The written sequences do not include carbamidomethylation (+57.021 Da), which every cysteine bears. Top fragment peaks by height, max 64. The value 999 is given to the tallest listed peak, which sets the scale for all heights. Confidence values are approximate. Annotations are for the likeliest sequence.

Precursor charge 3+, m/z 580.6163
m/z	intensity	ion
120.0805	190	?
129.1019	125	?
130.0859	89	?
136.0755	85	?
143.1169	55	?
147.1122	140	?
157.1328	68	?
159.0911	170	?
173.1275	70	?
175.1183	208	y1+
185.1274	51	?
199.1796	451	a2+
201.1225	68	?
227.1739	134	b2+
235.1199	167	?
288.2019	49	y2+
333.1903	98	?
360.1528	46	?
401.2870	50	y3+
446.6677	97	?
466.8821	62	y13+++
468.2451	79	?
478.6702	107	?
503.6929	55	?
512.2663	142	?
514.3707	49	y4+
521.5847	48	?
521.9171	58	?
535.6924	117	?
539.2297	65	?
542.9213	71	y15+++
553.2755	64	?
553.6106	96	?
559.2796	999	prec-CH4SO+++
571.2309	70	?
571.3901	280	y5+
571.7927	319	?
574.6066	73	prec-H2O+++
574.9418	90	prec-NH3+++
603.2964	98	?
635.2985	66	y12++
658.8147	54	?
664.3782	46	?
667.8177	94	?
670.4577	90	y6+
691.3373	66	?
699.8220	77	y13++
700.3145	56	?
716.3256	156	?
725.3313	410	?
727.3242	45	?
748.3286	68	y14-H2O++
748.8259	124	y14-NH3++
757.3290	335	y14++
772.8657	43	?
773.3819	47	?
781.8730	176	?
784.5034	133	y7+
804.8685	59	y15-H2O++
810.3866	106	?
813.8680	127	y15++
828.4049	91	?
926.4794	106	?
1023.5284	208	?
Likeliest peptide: LLDEGM[Oxidation]AGDNVGLLLR, carrying a potassium ion in place of a proton (+37.956 Da) at an undetermined site
Match confidence: 0.90
Precursor neutral mass: 1738.827 Da

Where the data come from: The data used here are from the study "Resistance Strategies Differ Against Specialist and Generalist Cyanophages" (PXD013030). Sample conditions: organism: Synechococcus; treatment: cyanophage infection. The proteins underwent trypsin digestion. MS2 spectra: HCD, acquired on Q Exactive.